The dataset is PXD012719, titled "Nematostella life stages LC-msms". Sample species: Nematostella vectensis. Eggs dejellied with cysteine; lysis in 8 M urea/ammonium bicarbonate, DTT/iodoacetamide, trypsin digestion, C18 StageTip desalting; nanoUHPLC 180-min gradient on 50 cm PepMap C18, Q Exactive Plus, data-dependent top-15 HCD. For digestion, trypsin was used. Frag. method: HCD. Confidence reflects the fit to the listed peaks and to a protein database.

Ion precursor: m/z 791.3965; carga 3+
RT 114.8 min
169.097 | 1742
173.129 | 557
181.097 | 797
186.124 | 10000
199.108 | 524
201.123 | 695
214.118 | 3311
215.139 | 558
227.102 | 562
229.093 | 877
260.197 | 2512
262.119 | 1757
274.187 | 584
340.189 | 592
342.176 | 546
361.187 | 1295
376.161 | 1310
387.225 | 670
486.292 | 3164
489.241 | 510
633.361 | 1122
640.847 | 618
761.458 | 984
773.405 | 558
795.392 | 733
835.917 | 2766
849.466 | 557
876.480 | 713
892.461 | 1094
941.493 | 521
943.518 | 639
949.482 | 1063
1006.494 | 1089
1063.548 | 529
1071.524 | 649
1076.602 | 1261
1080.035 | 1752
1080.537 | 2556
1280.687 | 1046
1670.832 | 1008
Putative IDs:
#1 NVFNNLSSTDGFSLDKFPEIK | 0.99
Molecular formula: C107H162N26O35; Monoisotopic mass: 2371.1696 Da; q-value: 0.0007; Organism: Nematostella vectensis; Cleavage: one end was not made by the enzyme
Assigned peaks: [(173.13, "internal LS-CO"), (186.12, "a_2"), (199.11, "internal PE-CO"), (201.12, "internal LS"), (214.12, "b_2"), (227.10, "internal PE"), (229.09, "internal NN"), (260.20, "y_2"), (262.12, "internal FN"), (340.19, "internal PEI"), (342.18, "internal NNL"), (361.19, "b_3"), (376.16, "internal FNN"), (486.29, "y_4"), (633.36, "y_5"), (640.85, "y_11++"), (761.46, "y_6"), (835.92, "y_15++"), (876.48, "y_7"), (892.46, "y_16++"), (949.48, "y_17++"), (1006.49, "y_18++"), (1071.52, "y_19-NH3++"), (1076.60, "y_9"), (1080.04, "y_19++"), (1080.54, "y_19++ iso1"), (1280.69, "y_11"), (1670.83, "y_15")]